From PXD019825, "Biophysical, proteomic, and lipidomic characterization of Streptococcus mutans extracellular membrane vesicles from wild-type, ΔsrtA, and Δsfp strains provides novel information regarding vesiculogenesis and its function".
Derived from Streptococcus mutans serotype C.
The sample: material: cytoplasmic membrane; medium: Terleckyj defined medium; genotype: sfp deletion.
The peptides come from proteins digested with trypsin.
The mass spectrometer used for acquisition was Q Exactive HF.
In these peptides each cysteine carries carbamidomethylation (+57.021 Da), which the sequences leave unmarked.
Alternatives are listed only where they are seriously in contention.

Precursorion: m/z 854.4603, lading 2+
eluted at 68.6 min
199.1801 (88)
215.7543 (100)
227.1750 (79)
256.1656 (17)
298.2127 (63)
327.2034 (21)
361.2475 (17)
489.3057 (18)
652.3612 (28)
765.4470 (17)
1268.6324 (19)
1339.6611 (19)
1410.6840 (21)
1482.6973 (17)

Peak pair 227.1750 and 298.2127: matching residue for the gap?
A residue mass of 71.0371, that of alanine (A), matches the observed gap of 71.0377.

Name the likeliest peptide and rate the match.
{"ILAAASCQQLYQTLK": "firm"}

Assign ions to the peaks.
* 199.1801 = a2
* 227.1750 = b2
* 256.1656 = internal LAA
* 298.2127 = b3
* 327.2034 = internal LAAA
* 361.2475 = y3
* 489.3057 = y4
* 652.3612 = y5
* 765.4470 = y6
* 1268.6324 = y10
* 1339.6611 = y11
* 1410.6840 = y12

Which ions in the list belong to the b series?
b2 and b3.